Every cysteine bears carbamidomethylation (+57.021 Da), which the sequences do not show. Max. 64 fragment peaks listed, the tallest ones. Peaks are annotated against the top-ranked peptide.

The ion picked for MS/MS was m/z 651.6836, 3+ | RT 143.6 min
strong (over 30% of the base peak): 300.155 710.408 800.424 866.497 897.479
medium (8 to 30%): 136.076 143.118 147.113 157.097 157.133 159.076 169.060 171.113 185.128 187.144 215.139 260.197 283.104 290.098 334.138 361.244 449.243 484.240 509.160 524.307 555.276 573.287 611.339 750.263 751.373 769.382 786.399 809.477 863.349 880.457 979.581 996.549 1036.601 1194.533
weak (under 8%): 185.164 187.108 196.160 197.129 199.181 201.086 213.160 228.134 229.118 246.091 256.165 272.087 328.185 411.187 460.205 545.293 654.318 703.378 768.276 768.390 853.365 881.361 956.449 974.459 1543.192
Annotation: [(136.076, "imm Y"), (143.118, "a2"), (147.113, "y1"), (157.097, "int(GV)"), (159.076, "int(AS)"), (171.113, "b2"), (185.164, "int(LV-28)"), (187.108, "int(VS)"), (187.144, "int(TL-28)"), (197.129, "int(TL-18)"), (213.160, "int(LV)"), (215.139, "int(TL)"), (228.134, "int(GIG)"), (229.118, "int(DL)"), (246.091, "int(NM)"), (256.165, "int(GVV)"), (260.197, "y2"), (272.087, "int(SSD-18)"), (290.098, "int(SSD)"), (328.185, "int(DLV)"), (361.244, "y3"), (460.205, "b5"), (524.307, "y4"), (545.293, "a6"), (555.276, "b6-18"), (573.287, "b6"), (611.339, "y5"), (710.408, "y6"), (768.390, "b8-18"), (786.399, "b8"), (809.477, "y7"), (866.497, "y8"), (956.449, "b10-18"), (974.459, "b10"), (979.581, "y9"), (1036.601, "y10")]
Top hit: VASSDLVNMGIGVVSYTLK [confident]
Mods: none; Molecular formula: C86H145N21O28S; Theoretical neutral mass: 1952.0289 Da; Matched intensity: 52%; Bond coverage: 14 of 18; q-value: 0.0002; Residues the ladder does not order: V1-A2, S3-D5, V7-N8

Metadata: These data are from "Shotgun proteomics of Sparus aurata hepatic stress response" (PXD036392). Organism of origin: Sparus aurata. Sample conditions: material: liver; trial: hypoxia; time: 48 h. Proteins were digested with trypsin. Instrument of acquisition: Q Exactive.